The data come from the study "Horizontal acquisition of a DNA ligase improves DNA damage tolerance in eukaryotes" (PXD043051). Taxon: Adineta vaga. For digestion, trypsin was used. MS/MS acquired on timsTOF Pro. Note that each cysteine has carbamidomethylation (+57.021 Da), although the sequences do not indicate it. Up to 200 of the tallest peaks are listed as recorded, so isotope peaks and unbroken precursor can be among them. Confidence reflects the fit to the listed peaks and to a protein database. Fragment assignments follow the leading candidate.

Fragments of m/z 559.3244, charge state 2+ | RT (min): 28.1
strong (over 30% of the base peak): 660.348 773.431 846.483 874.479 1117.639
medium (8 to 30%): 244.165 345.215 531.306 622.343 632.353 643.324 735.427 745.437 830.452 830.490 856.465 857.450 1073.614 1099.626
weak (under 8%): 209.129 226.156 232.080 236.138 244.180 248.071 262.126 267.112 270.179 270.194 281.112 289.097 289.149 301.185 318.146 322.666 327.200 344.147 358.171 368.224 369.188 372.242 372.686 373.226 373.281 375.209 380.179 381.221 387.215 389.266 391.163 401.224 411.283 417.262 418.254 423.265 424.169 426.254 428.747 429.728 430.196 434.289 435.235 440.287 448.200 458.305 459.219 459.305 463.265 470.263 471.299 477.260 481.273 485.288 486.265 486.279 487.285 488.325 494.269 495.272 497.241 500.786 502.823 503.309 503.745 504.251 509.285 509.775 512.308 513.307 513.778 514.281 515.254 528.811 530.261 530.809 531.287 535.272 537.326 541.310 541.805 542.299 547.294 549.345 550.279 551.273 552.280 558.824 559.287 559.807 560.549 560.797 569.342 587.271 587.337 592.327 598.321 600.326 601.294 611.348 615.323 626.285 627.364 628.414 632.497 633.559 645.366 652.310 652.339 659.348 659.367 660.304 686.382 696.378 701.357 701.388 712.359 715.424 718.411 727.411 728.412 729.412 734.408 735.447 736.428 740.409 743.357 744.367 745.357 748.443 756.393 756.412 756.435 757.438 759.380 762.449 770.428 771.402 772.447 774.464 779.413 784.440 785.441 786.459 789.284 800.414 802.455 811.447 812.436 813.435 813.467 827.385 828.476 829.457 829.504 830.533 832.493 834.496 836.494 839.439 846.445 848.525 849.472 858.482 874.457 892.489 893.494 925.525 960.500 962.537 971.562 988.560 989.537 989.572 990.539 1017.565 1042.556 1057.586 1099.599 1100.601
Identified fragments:
mz,ion
226.156,y2-H2O
244.165,y2
270.194,b2
327.200,y3-H2O
345.215,y3
387.215,b6²⁺
389.266,a3
391.163,internal FNE
417.262,b3
440.287,y4-H2O
458.305,y4
477.260,b8-H2O²⁺
481.273,y8²⁺
486.265,b8²⁺
503.309,a4
514.281,b4-NH3
531.306,b4
587.337,y5
632.353,a5
643.324,b5-NH3
660.348,b5
701.388,y6
745.437,a6
756.412,b6-NH3
773.431,b6
830.452,y7-H2O
846.483,a7
856.465,b7-H2O
857.450,b7-NH3
874.479,b7
1117.639,parent
ID: RLFNEITPK (0.99)
Modifications: none | Molecular formula: C51H84N14O14 | Monoisotopic mass: 1116.6291 Da | Precursor mass error: +4.6 ppm | Backbone bonds with an ion: 8 of 8 | Observed mass: 1116.634 Da | Stretches of unproven order: none
Apparently also in the isolation window: GDIVLHVNPR (2+, m/z 560.32): y4 485.288, y5 622.343, y6 735.427, y7 834.496